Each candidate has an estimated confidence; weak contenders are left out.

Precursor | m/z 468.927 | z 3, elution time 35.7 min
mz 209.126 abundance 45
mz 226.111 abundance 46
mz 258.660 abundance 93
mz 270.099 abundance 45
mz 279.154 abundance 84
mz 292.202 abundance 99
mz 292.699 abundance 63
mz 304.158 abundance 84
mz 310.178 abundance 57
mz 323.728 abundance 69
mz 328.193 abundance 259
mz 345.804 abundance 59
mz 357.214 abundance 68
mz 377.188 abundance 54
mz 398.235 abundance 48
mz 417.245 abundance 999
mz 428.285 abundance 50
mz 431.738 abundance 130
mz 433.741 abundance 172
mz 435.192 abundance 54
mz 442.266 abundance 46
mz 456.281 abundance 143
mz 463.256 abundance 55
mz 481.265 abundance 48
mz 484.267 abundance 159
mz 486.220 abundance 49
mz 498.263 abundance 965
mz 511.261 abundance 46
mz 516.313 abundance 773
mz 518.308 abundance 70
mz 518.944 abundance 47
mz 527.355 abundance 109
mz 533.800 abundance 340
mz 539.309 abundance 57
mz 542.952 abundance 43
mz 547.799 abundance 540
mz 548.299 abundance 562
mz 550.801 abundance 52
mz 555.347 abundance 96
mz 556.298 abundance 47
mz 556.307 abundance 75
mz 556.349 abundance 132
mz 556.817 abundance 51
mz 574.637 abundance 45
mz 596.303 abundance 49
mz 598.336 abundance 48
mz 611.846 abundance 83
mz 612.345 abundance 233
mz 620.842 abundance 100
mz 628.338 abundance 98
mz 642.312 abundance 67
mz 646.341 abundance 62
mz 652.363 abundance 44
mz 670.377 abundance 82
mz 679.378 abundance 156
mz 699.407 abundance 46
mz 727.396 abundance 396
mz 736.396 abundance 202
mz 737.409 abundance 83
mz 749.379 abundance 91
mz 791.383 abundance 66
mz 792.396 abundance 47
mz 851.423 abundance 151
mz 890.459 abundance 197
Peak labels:
304.158	y2+ +ER
417.245	y3+ +L
209.126	y3++
516.313	y4+ +V
258.660	y4++
679.378	y5+ +Y
736.396	y6+ +G
357.214	b3+ +LKD
456.281	b4+ +V
555.347	b5+ +V
652.363	b6-NH3+
428.285	a4+
527.355	a5+
463.256	precursor-NH3+++
442.266	int KDVV
Candidate: LKDVVNGYVLER [fairly high]
Modifications: none | Molecular formula: C63H105N17O19 | Calculated monoisotopic mass: 1403.7773 Da | Intensity explained: 31% | Bonds covered: 8 of 11 | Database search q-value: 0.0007 | Taxon: Phocaeicola dorei

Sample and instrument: Sample organism: Phocaeicola dorei CL02T00C15. Sample details: strain: CL02T00C15; medium: SAB+ broth. Protein digestion was performed with trypsin. The experiment used timsTOF Pro as its mass spectrometer.